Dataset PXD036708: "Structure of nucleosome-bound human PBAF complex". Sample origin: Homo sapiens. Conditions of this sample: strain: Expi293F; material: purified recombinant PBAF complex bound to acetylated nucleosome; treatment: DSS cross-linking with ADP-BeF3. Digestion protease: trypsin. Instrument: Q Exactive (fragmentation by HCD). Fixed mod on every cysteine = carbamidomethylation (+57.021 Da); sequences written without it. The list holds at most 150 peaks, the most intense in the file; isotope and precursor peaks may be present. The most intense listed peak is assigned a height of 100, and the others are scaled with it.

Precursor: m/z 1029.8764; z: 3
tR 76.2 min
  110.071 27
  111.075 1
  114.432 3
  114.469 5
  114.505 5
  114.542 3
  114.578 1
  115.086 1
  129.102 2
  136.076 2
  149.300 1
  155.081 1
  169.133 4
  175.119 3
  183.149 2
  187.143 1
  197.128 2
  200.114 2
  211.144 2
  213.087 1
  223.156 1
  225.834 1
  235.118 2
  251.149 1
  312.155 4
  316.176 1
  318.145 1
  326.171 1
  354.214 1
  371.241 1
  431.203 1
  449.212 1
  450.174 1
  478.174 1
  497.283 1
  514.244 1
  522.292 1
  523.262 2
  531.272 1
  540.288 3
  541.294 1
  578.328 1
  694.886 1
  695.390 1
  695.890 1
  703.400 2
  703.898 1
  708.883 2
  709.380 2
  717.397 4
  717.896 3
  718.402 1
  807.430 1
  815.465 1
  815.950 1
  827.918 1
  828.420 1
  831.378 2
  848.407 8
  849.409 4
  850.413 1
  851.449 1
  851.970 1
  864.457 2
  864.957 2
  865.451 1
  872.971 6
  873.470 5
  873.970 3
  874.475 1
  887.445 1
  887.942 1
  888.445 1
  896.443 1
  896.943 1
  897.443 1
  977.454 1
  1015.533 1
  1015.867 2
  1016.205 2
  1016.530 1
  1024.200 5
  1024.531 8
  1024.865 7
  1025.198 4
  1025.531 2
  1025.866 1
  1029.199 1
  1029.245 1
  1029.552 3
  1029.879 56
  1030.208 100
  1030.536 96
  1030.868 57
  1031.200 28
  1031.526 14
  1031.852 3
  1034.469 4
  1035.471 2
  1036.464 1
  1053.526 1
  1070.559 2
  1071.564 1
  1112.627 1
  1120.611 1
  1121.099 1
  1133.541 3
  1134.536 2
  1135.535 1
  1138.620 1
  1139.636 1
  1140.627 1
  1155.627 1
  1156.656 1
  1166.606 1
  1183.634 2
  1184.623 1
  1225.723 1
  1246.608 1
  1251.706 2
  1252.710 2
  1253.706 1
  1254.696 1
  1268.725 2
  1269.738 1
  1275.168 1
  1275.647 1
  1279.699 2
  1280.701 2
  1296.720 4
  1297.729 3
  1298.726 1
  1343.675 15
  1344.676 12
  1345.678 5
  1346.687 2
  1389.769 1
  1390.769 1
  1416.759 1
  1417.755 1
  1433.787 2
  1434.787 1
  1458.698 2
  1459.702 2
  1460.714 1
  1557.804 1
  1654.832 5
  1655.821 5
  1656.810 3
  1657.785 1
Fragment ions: 110.07 (H immonium) | 1343.68 (y12) | 1344.68 (y12 iso1) | 848.41 (y7) | 1024.53 (precursor-NH3^3+ iso1) | 1024.87 (precursor-NH3^3+ iso2) | 872.97 (b16^2+) | 1654.83 (y15) | 873.47 (b16^2+ iso1) | 1345.68 (y12 iso2) | 1024.20 (precursor-NH3^3+) | 1296.72 (b12) | 312.16 (internal-PVD) | 1025.20 (precursor-NH3^3+ iso3) | 717.40 (b13^2+) | 1034.47 (y9) | 169.13 (internal-PV-CO) | 849.41 (y7 iso1) | 717.90 (b13^2+ iso1) | 175.12 (y1) | 1297.73 (b12 iso1) | 873.97 (b16^2+ iso2) | 1133.54 (y10) | 540.29 (b4) | 1268.73 (a12) | 1458.70 (y13) | 864.46 (b16-NH3^2+) | 1035.47 (y9 iso1) | 1279.70 (b12-NH3) | 1433.79 (b13) | 183.15 (internal-PI-CO) | 523.26 (b4-NH3) | 864.96 (b16-NH3^2+ iso1) | 200.11 (b1) | 1459.70 (y13 iso1) | 136.08 (Y immonium) | 1183.63 (b11) | 1346.69 (y12 iso3) | 1134.54 (y10 iso1) | 235.12 (internal-HP) | 708.88 (b13-NH3^2+) | 197.13 (internal-PV) | 1070.56 (b10) | 831.38 (y7-NH3) | 1280.70 (b12-NH3 iso1) | 709.38 (b13-NH3^2+ iso1) | 211.14 (internal-PI) | 1269.74 (a12 iso1) | 354.21 (y3-NH3) | 1416.76 (b13-NH3) | 1434.79 (b13 iso1) | 850.41 (y7 iso2) | 111.08 (H immonium iso1) | 1298.73 (b12 iso2) | 155.08 (internal-PG) | 718.40 (b13^2+ iso2) | 896.44 (y16^2+) | 887.94 (y16-H2O^2+ iso1) | 478.17 (internal-PGYC) | 1417.76 (b13-NH3 iso1) | 371.24 (y3) | 213.09 (internal-PD) | 827.92 (y15^2+) | 887.45 (y16-H2O^2+) | 251.15 (internal-LH) | 1460.71 (y13 iso2) | 1166.61 (b11-NH3) | 828.42 (y15^2+ iso1) | 874.48 (b16^2+ iso3) | 896.94 (y16^2+ iso1) | 449.21 (internal-HPVD) | 326.17 (internal-DPI) | 522.29 (internal-PVDPI) | 1246.61 (y11) | 815.47 (b15^2+) | 223.16 (internal-LH-CO) | 1053.53 (b10-NH3) | 888.45 (y16-H2O^2+ iso2) | 1071.56 (b10 iso1) | 541.29 (b4 iso1) | 514.24 (y4-NH3) | 977.45 (y8) | 531.27 (y4) | 897.44 (y16^2+ iso2) | 318.15 (internal-PGY) | 1120.61 (b21^2+) | 1135.54 (y10 iso2)
Best match: (+43.01)-RKPDGTTTLGLLHPVDPIVGEPGYCPVR
Assignment confidence: very likely, 85%
Not ruled out: something else [long shot, 15%]
Formula: C136H219N39O41S
Theoretical neutral mass: 3086.5971 Da
Mass error: +3.3 ppm
Explained intensity: 35%
Order taken from the database: K2-D4, G5-G10, P14-V15, P22-Y24, P26-V27